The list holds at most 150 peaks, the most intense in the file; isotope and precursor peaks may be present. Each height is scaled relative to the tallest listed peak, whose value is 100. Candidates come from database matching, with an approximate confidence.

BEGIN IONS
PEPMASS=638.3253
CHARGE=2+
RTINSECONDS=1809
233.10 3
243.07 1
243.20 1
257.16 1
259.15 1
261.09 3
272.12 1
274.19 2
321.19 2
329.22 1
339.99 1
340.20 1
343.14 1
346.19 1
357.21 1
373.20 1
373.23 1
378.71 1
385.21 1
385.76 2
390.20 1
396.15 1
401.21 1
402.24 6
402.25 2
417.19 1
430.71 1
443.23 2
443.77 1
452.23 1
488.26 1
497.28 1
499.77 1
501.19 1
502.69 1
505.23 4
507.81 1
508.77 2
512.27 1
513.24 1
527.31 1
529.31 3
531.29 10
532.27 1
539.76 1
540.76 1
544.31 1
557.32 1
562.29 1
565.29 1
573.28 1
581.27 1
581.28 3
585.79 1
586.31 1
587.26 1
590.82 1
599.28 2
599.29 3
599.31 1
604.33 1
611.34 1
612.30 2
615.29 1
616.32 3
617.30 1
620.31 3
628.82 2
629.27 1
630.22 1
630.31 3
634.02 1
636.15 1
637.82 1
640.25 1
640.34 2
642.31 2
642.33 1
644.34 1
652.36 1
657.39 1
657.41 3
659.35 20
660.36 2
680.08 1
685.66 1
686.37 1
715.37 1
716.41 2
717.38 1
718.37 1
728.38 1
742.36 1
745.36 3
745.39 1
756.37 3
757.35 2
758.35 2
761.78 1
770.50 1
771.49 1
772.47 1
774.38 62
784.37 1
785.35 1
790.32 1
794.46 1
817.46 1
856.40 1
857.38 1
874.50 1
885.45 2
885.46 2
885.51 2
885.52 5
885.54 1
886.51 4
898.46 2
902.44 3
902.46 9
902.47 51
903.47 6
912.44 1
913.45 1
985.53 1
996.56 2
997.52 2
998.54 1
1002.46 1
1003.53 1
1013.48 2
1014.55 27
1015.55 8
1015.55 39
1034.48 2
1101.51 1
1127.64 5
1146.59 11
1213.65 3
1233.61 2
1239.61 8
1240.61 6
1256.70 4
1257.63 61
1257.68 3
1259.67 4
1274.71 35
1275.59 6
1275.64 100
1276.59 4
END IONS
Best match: EMLKDQEQVR (0.99)
Molecular formula: C52H90N16O19S; Intensity explained: 50%; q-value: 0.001; From protein: Trigger factor (D1631_06480, A0A3M7LB21); Residues: 398-407; Organism: Chryseobacterium nematophagum; Measured neutral mass: 1274.636 Da; Termini: one end was not made by the enzyme; Order not shown by the fragments: V9-R10
Ions assigned:
1275.64,precursor
774.38,y6
902.47,y7
1015.55,y8
659.35,y5
1146.59,y9
531.29,y4
402.24,y3
903.47,y7 13C
233.10,a2
261.09,b2
745.36,b6
756.37,y6-H2O
599.28,b5-H2O
443.23,y7-NH3++
885.45,y7-NH3
757.35,y6-NH3
758.35,y6-NH3 13C
1002.46,b8
617.30,b5
501.19,DQEQ internal
565.29,y9-NH3++
257.16,y2-NH3
642.33,y5-NH3
488.26,MLKD internal

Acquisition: Taxonomy: Chryseobacterium nematophagum. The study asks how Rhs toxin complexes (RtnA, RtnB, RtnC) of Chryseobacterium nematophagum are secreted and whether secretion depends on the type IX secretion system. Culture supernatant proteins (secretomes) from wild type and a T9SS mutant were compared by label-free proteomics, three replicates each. The sample: material: culture supernatant (secreted proteins); time: overnight culture; extract: TCA precipitation. Cleaved with trypsin. Acquisition was done on timsTOF HT.